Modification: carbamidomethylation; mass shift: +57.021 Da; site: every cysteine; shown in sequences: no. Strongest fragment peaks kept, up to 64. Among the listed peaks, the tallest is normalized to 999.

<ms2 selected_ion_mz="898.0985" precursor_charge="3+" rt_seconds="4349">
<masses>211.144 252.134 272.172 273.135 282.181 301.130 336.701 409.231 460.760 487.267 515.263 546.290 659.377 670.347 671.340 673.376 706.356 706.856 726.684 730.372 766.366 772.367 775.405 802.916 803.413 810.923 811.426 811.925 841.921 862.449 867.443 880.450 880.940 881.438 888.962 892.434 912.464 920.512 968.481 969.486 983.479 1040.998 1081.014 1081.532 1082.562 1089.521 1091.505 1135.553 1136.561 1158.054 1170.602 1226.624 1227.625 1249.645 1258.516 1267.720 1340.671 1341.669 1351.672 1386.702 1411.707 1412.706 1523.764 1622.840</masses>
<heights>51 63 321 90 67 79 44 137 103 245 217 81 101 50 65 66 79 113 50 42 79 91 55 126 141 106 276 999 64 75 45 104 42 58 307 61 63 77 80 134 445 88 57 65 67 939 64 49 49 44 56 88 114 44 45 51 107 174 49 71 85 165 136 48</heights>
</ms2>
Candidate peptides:
- ITYHPDGPEGQAYEVDFTPPFRR (confidence 90%)
Elemental formula: C123H174N32O37; Calculated mass: 2691.2718 Da; Precursor mass error: +0.7 ppm; Cleavages seen: 7 of 22; Taxon: Mus musculus
Fragment annotation:
1089.521 → y19 2+
983.479 → y17 2+
487.267 → a4
515.263 → b4
460.760 → y7 2+
772.367 → y20 3+
1040.998 → y18 2+
920.512 → y7
841.921 → y14 2+
1081.014 → y19-NH3 2+
1158.054 → y20 2+
336.701 → y5 2+

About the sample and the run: The sample was obtained from Mus musculus. Conditions of this sample: strain: C57BL/6; material: jejunum enterocytes. The proteins had been digested by trypsin. Fragmentation type: HCD.